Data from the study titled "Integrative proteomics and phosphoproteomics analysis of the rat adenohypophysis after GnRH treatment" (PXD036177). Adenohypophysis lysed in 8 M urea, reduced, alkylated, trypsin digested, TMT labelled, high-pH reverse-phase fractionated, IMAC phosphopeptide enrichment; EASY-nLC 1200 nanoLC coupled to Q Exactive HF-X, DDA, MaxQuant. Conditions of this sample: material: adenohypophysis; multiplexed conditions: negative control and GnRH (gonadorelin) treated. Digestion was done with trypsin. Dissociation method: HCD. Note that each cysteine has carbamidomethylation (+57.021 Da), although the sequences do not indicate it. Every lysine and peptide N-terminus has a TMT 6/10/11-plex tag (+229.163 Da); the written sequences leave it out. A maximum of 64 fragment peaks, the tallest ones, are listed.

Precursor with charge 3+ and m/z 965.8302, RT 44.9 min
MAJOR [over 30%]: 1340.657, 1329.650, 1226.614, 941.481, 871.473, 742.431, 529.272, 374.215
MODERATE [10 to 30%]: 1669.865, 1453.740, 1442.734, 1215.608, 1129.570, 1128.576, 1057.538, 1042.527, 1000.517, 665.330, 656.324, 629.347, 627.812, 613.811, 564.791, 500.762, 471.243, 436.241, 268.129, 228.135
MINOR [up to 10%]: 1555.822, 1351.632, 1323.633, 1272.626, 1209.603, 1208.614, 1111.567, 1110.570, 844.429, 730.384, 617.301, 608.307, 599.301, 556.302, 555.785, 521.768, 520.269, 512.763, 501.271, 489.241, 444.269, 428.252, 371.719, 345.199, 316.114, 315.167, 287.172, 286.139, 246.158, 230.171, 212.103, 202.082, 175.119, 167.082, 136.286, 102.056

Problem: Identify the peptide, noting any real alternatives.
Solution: DVGQLEEGASGGLLNPSTPNLQDGAAR
Est. probability: 99%

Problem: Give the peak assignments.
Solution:
| m/z | ion |
|---|---|
| 102.056 | E immonium |
| 175.119 | y1 |
| 202.082 | SGG internal |
| 212.103 | NP internal |
| 228.135 | LN internal |
| 230.171 | whole tag |
| 246.158 | y2 |
| 268.129 | PST-H2O internal |
| 286.139 | PST internal |
| 315.167 | SGGL internal |
| 316.114 | EEG internal |
| 345.199 | b1 |
| 374.215 | y4 |
| 444.269 | b2 |
| 471.243 | y9²⁺ |
| 489.241 | y5 |
| 512.763 | y10-H2O²⁺ |
| 521.768 | y10²⁺ |
| 613.811 | y12²⁺ |
| 617.301 | y6 |
| 629.347 | b4 |
| 730.384 | y7 |
| 742.431 | b5 |
| 844.429 | y8 |
| 871.473 | b6 |
| 941.481 | y9 |
| 1000.517 | b7 |
| 1042.527 | y10 |
| 1057.538 | b8 |
| 1110.570 | b9-H2O |
| 1111.567 | b9-H2O isotope |
| 1128.576 | b9 |
| 1129.570 | y11 |
| 1208.614 | y12-H2O |
| 1215.608 | b10 |
| 1226.614 | y12 |
| 1272.626 | b11 |
| 1323.633 | y13-NH3 |
| 1329.650 | b12 |
| 1340.657 | y13 |
| 1442.734 | b13 |
| 1453.740 | y14 |
| 1555.822 | b14 |
| 1669.865 | b15 |

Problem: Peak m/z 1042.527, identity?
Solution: At m/z 1042.527 the ion is y10, which denotes the last 10 residues (TPNLQDGAAR), charge 1+.

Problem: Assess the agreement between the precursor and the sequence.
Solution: Referenced to the computed m/z of 965.8264, the error is +4.0 ppm.

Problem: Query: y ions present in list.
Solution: y1, y2, y4, y5, y6, y7, y8, y9, y10, y11, y12, y13 and y14.